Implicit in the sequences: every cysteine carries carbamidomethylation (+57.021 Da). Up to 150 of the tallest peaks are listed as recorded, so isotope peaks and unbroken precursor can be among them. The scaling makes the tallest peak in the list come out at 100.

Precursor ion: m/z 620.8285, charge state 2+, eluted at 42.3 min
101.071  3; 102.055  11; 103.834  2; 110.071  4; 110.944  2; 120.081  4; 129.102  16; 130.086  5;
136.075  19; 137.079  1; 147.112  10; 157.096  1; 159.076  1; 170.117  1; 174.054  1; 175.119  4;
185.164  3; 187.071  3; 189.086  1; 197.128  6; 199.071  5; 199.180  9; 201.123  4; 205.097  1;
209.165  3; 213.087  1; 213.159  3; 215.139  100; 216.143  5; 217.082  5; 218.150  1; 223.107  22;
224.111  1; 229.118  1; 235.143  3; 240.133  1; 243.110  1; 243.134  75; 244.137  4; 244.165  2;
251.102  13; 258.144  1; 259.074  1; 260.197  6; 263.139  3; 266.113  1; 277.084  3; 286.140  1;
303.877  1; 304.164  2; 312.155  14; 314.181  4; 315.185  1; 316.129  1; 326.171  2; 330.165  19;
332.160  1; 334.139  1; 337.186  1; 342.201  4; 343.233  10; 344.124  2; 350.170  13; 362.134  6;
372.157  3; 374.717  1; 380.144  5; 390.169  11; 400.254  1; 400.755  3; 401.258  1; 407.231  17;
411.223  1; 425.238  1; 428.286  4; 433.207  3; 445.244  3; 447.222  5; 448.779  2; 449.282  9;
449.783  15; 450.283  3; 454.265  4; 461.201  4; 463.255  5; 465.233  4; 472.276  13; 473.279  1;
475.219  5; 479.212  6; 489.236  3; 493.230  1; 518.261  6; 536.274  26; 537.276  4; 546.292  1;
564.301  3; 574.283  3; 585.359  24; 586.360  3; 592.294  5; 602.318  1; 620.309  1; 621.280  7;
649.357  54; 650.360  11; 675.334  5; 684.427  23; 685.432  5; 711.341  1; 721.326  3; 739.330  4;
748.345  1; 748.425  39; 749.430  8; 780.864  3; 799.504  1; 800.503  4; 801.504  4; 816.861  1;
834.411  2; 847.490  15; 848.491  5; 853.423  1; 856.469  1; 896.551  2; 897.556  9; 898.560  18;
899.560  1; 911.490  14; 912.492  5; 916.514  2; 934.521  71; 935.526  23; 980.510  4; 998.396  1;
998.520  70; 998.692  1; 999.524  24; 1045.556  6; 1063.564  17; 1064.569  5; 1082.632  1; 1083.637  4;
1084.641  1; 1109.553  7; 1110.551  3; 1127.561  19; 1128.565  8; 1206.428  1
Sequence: IESYVIEM[+15.9949]LK
Confidence: confident
PTMs: oxidation on M8 | Formula: C56H93N11O18S | Explained intensity: 81% | Bond coverage: 9 of 9 | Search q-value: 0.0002 | Protein match: Titin (TTN, Q8WZ42) | Location: 14942-14951 | Stretches of unproven order: none
Labelled peaks: a(2) at 215.139, b(2) at 243.134, y(8)-CH4SO at 934.521, y(8) at 998.520, y(5) at 649.357, y(6) at 748.425, y(4) at 536.274, y(5)-CH4SO at 585.359, y(8) iso1 at 999.524, y(8)-CH4SO iso1 at 935.526, y(6)-CH4SO at 684.427, int. SY-CO at 223.107, b(3) at 330.165, imm. Y at 136.075, y(9) at 1127.561, y(9)-CH4SO at 1063.564, y(3) at 407.231, y(1)-H2O at 129.102, y(7)-CH4SO at 847.490, b(3)-H2O at 312.155, y(7) at 911.490, int. SY at 251.102, int. SYV at 350.170, y(4)-CH4SO at 472.276, y(5) iso1 at 650.360, int. IEM[+15.9949] at 390.169, imm. E at 102.055, y(3)-CH4SO at 343.233, y(1) at 147.112, y(6) iso1 at 749.430, y(9) iso1 at 1128.565, y(9)-H2O at 1109.553, y(4)-H2O at 518.261, int. ESYV at 479.212, int. ESY-H2O at 362.134, y(2) at 260.197, y(7) iso1 at 912.492, b(5) at 592.294, y(9)-CH4SO iso1 at 1064.569, y(6)-CH4SO iso1 at 685.432, a(2) iso1 at 216.143, int. ESY at 380.144, b(4)-H2O at 475.219, int. ES-H2O at 199.071, y(1)-NH3 at 130.086, y(7)-CH4SO iso1 at 848.491, int. ES at 217.082, int. SYVI at 463.255, a(4) at 465.233, b(2) iso1 at 244.137, int. VIE at 342.201, y(8)-H2O at 980.510, y(4) iso1 at 537.276, int. VI at 213.159, y(5)-CH4SO iso1 at 586.360, int. YV at 263.139, int. EM[+15.9949] at 277.084, int. VIEM[+15.9949] at 489.236, a(5) at 564.301, y(9)-H2O iso1 at 1110.551, int. YV-CO at 235.143, b(5)-H2O at 574.283, int. IEM[+15.9949]-H2O at 372.157, int. VI-CO at 185.164, b(4) at 493.230, int. SYV-H2O at 332.160, y(6) 2+ at 374.717, int. ES-CO at 189.086, int. EM[+15.9949]-H2O at 259.074, y(4)-CH4SO iso1 at 473.279, int. SY-CO iso1 at 224.111, imm. Y iso1 at 137.079

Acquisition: Organism: Homo sapiens. Sample details: material: right atrium biopsy; clinical group: mitral valve regurgitation; fraction: 1. Proteins were proteolysed with trypsin. Acquisition details: instrument Q Exactive, fragmentation HCD.